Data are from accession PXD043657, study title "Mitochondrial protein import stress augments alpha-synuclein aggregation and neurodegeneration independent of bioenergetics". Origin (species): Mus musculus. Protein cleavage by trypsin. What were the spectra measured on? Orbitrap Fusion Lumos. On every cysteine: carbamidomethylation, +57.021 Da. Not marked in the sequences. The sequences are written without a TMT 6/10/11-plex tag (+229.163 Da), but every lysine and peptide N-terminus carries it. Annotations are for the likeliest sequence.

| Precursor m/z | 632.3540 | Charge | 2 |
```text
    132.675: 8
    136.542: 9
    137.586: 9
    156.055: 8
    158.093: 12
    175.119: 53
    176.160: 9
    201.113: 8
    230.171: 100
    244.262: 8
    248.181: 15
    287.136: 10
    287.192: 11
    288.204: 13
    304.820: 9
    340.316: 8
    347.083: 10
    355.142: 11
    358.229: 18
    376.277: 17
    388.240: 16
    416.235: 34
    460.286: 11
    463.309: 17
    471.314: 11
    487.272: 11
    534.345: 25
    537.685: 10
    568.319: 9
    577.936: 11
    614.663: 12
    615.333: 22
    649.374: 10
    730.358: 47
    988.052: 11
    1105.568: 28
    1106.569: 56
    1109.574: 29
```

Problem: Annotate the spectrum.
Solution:
y1 +K 376.277
y2 +S 463.309
y3 +A 534.345
y4 +D 649.374
b1 +G 287.192
b2 +E 416.235
b3 +A 487.272
b4 +Q 615.333
b5 +D 730.358
a2 388.240
cleaved tag 230.171

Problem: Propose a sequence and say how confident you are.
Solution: GEAQDASK
Confidence in the match: 99%
Alternatives: none

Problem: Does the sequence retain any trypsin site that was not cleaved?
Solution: No missed sites.

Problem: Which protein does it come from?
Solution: Splicing factor 45 (Rbm17, Q8JZX4), residues 286 to 293.

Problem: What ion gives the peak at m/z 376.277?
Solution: The ion observed at m/z 376.277 is y1. It represents the last residue (K), charge 1+.